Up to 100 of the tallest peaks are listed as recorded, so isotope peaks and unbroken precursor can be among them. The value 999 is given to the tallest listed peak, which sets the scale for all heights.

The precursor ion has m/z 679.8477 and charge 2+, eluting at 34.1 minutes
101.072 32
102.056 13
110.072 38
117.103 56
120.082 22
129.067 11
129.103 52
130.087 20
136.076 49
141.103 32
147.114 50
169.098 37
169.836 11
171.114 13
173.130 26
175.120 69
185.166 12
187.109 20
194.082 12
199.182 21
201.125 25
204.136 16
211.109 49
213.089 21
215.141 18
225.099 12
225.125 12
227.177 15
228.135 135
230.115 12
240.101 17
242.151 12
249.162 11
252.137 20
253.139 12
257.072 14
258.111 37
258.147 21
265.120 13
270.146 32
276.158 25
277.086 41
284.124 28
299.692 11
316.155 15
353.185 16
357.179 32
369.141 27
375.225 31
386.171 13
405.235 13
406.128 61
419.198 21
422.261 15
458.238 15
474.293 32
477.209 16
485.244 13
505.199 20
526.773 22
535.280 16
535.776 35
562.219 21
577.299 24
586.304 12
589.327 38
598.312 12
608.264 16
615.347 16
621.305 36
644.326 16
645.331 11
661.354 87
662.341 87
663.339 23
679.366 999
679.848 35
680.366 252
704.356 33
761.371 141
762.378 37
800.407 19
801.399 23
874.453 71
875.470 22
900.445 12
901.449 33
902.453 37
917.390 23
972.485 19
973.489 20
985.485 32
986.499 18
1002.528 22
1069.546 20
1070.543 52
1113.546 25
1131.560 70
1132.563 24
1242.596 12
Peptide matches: {"VQEQLGN(+0.98)DVVEK": 0.98}
PTMs: deamidation on N7; Elemental formula: C57H95N15O23; Share of listed intensity explained: 27%; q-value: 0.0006; Source protein: Phosphomannomutase 2 (PMM2, O15305)
Matched peaks:
147.114  y1 +K
276.158  y2 +E
375.225  y3 +V
474.293  y4 +V
589.327  y5 +D
704.356  y6 +N(+0.98)
761.371  y7 +G
874.453  y8 +L
1002.528  y9 +Q
1131.560  y10 +E
228.135  b2 +VQ
357.179  b3 +E
485.244  b4 +Q
598.312  b5 +L
129.103  y1-18
130.087  y1-17
258.147  y2-18
985.485  y9-17
1113.546  y10-18
1242.596  y11-17
621.305  y11-18^2+
211.109  b2-17
679.848  parent^2+
386.171  internal QEQ
101.072  imm(Q)
102.056  imm(E)
762.378  y7 13C
1132.563  y10 13C

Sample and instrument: This one is from Homo sapiens. Sample conditions: strain: U-2 OS; material: cells. Digested with trypsin. Instrument: Q Exactive HF; fragmentation: HCD.